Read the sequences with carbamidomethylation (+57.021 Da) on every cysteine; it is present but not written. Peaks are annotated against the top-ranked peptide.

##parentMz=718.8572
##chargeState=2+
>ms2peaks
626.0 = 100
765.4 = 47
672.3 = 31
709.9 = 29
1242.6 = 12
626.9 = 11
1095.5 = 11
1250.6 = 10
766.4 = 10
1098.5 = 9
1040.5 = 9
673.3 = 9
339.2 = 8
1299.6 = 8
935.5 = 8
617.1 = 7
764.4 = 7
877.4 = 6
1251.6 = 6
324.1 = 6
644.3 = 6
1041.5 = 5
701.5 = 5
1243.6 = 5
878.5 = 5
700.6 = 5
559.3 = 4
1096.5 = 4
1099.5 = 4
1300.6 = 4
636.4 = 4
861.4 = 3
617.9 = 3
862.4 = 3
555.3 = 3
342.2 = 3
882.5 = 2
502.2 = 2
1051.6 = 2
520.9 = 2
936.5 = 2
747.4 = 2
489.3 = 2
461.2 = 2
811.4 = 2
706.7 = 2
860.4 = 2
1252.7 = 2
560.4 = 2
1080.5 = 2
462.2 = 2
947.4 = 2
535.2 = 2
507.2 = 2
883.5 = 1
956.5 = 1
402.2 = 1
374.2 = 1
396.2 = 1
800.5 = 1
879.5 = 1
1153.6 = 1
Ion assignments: 324.1 b3-H2O | 339.2 y3 | 342.2 b3 | 502.2 b4 | 555.3 y5 | 559.3 b5 | 560.4 b5 isotope | 644.3 a6 | 672.3 b6 | 673.3 b6 isotope | 709.9 parent-H2O 2+ | 765.4 y7 | 766.4 y7 isotope | 861.4 y8-NH3 | 882.5 b8 | 883.5 b8 isotope | 935.5 y9 | 936.5 y9 isotope | 1095.5 y10 | 1096.5 y10 isotope | 1098.5 b10 | 1099.5 b10 isotope | 1242.6 y11 | 1243.6 y11 isotope | 1299.6 y12 | 1300.6 y12 isotope
Peptide call: HGFCGIPITDTGR[Label:13C(6)], probability 99%
Mods: a heavy SILAC label on R13
Molecular formula: C55[13C]6H95N19O19S
Calculated mass: 1435.6974 Da
Mass error: +1.7 ppm
Explained intensity: 51%
Backbone bonds with an ion: 8 of 12
Organism: Homo sapiens
Residues the ladder does not order: P7-I8, T9-D10, T11-R13

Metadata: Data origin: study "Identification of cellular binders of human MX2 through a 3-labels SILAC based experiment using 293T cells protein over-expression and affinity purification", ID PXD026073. The biological source of the sample is Homo sapiens. The sample: strain: 293T; material: cell lysate; extract: streptavidin affinity purification. The proteins underwent trypsin digestion. MS used: LTQ Orbitrap Velos. MS2 resolution: low (0.5 m/z tolerance).